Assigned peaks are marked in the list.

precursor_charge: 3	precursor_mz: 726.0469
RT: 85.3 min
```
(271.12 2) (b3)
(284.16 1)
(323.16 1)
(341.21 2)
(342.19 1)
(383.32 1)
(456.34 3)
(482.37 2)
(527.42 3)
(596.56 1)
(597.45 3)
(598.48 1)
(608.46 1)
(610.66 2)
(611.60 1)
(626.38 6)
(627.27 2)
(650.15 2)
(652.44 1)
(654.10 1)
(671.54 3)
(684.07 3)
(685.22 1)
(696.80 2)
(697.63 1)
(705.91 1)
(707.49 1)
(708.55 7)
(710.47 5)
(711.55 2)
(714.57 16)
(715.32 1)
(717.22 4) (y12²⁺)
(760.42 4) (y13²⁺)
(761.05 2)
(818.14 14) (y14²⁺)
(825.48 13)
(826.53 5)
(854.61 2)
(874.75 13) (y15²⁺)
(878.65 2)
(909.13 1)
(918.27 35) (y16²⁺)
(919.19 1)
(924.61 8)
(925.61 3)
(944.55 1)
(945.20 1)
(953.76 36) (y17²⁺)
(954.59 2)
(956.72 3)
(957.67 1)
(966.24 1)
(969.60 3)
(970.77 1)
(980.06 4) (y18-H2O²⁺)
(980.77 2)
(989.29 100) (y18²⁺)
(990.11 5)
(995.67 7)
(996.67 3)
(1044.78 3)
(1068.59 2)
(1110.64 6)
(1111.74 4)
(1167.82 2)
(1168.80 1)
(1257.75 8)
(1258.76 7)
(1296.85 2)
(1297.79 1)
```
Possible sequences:
  AQAASLDSEQMR[Label:13C(6)15N(4)]PLVVMSPK[Label:13C(6)15N(2)] - high
Modifications: a heavy SILAC label on R12 and a heavy SILAC label on K20
Formula: C79[13C]12H156N20[15N]6O30S2
Calculated mass: 2175.1147 Da
Precursor error: +1.9 ppm
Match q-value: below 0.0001
Protein: 2-oxoglutarate dehydrogenase E1 component (odhA, A6QGW6)
Protein's organism: Staphylococcus aureus
Measured neutral mass: 2175.119 Da
Order not shown by the fragments: A1-Q2, E9-K20

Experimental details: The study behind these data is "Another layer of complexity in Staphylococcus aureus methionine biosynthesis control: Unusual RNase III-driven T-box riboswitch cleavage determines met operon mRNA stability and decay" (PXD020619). Origin (species): Staphylococcus aureus subsp. aureus str. Newman. Proteins were digested with trypsin. For these spectra the fragmentation method was CID. MS2 resolution: low (0.5 m/z tolerance).